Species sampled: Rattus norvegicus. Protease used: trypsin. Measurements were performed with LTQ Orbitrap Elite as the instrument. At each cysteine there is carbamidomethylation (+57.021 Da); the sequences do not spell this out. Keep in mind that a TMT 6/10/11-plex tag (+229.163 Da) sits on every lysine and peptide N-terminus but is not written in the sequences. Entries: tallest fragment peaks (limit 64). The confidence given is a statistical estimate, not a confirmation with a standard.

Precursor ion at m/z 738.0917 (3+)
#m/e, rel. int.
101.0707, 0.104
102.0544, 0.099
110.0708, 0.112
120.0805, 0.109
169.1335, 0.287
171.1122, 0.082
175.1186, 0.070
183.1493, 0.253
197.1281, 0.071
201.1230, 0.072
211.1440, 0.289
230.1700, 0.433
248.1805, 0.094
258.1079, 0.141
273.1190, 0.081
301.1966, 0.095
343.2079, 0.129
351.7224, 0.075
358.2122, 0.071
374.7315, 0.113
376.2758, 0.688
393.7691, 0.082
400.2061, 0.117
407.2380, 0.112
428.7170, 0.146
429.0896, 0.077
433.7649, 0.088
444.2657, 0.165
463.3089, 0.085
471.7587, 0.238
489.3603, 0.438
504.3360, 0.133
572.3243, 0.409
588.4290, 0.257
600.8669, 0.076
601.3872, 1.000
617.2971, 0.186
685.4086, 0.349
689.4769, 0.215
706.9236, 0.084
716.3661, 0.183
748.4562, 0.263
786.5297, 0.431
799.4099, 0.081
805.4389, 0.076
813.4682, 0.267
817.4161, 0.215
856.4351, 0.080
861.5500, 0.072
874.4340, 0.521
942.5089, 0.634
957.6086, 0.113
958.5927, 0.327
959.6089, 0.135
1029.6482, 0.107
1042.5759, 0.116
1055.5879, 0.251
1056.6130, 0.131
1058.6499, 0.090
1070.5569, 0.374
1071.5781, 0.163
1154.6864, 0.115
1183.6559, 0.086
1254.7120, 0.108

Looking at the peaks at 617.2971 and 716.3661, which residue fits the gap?
The match is valine (V): gap 99.0690, residue mass 99.0684.

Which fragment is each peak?
376.2758 = y1 +K | 504.3360 = y2 +Q | 601.3872 = y3 +P | 301.1966 = y3++ | 748.4562 = y4 +F | 374.7315 = y4++ | 861.5500 = y5 +L | 958.5927 = y6 +P | 617.2971 = b3 +EEE | 716.3661 = b4 +V | 817.4161 = b5 +T | 874.4340 = b6 +G | 1070.5569 = b8 +PV | 799.4099 = b5-H2O | 856.4351 = b6-H2O | 358.2122 = PLF internal | 101.0707 = Q immonium | 102.0544 = E immonium | 120.0805 = F immonium | 230.1700 = intact tag

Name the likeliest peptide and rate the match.
EEEVTGPVIAPLFPQK
Match confidence: almost certain, 99%
Other contenders: n/a

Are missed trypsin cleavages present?
No.